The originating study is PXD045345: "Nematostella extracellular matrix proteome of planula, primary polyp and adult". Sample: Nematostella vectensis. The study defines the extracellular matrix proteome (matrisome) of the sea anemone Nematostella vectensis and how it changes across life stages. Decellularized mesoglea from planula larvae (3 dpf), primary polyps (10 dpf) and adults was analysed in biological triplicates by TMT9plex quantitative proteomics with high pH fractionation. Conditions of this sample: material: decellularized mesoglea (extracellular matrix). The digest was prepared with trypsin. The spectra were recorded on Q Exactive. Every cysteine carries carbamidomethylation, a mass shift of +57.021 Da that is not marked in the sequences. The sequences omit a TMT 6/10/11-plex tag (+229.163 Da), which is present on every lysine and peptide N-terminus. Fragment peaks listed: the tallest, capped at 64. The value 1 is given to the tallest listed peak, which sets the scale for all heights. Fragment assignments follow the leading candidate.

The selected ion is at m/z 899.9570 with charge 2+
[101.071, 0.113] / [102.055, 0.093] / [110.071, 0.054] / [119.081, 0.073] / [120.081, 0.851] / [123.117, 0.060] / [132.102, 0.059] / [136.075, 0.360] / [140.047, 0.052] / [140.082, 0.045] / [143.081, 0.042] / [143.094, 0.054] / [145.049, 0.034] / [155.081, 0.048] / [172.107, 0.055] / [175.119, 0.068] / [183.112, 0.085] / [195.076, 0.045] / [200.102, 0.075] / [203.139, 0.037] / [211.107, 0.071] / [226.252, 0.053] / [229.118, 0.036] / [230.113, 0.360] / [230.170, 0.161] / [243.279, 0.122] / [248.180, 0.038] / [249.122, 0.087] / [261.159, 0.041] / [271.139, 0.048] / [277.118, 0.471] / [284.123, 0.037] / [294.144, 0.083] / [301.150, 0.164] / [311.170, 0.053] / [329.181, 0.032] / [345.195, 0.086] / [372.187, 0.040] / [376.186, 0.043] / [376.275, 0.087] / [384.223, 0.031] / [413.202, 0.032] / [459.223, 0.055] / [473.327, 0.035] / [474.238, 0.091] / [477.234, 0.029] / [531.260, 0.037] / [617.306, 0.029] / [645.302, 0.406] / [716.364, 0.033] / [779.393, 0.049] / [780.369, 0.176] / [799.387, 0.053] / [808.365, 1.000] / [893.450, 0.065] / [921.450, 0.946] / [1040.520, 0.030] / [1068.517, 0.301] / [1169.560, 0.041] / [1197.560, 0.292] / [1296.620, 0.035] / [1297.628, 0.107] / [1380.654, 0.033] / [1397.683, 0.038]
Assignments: imm Q 101.071, imm E 102.055, imm F 120.081, y1 132.102, imm Y 136.075, internal-AA 143.081, internal-QA-28 172.107, internal-QA 200.102, y2 203.139, internal-EV-18 211.107, internal-EV 229.118, internal-TQ 230.113, cleaved tag 230.170, internal-FE-28 249.122, internal-IF 261.159, internal-QAA 271.139, internal-FE 277.118, internal-TQA 301.150, internal-VTQ-18 311.170, internal-VTQ 329.181, b1 345.195, internal-TQAA 372.187, internal-FEV 376.186, y4-18 384.223, b2 474.238, internal-FEVT 477.234, b3 531.260, a4 617.306, b4 645.302, a5 780.369, b5 808.365, a6 893.450, b6 921.450, a7 1040.520, b7 1068.517, a8 1169.560, b8 1197.560, b9 1296.620, b10-17 1380.654, b10 1397.683
Interpretation: DEGNYIFEVTQAAL
P(correct): 0.99
Chemical formula: C78[13C]4H124N17[15N]O27
Monoisotopic mass: 1797.8988 Da
Precursor error: +0.4 ppm
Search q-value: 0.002
Organism: Nematostella vectensis
Observed mass: 1797.899 Da
Specificity: one end was not made by the enzyme